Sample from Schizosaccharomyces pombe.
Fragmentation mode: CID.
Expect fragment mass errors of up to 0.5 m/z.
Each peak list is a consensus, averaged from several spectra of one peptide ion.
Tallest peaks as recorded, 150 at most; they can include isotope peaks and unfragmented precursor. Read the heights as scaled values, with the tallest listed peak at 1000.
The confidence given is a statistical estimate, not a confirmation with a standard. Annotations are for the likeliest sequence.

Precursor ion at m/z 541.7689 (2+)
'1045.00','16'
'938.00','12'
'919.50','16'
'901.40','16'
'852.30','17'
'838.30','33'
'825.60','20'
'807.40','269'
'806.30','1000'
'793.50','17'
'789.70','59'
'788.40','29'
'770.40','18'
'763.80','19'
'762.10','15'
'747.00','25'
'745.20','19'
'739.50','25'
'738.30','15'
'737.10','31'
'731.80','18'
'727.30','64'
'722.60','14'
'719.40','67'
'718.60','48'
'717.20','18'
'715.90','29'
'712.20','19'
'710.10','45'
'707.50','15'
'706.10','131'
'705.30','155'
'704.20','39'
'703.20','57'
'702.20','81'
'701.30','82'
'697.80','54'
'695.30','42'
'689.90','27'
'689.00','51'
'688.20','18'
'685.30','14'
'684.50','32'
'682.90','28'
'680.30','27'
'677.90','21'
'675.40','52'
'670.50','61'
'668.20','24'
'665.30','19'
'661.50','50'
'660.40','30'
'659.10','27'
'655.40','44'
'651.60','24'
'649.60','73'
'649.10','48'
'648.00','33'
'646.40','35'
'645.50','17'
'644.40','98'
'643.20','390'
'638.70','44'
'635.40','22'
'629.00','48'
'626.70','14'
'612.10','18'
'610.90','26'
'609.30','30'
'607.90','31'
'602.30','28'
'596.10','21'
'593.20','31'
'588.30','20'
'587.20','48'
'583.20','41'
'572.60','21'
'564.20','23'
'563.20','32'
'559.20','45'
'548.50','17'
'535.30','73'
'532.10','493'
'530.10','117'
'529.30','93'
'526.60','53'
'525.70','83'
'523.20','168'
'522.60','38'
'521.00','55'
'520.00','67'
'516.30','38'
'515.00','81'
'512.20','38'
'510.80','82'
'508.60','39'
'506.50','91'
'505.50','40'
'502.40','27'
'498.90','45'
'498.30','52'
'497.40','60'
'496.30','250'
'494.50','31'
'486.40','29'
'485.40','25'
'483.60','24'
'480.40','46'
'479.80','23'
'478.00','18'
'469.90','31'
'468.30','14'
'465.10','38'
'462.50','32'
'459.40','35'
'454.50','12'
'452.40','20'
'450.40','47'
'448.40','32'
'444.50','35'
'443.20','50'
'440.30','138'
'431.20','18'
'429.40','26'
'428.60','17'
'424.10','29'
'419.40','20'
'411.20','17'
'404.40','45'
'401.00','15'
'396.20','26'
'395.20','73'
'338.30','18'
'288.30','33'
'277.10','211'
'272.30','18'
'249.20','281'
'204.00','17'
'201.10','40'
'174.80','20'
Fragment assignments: y(4) at 496.30, y(5) at 643.20, y(6) at 806.30, b(2) at 277.10, b(3) at 440.30, b(4) at 587.20, y(6)-H2O at 788.40, b(6)-H2O at 727.30, a(2) at 249.20, y(4) isotope at 497.40, b(4) isotope at 588.30, y(6) isotope at 807.40
Proposed sequence: YLYFGTYR, probable, 95%
Monoisotopic mass: 1081.5233 Da
Protein: Histone acetyltransferase mst2 (mst2, Q10325)
Location: 105-112
Order not shown by the fragments: Y1-L2, G5-R8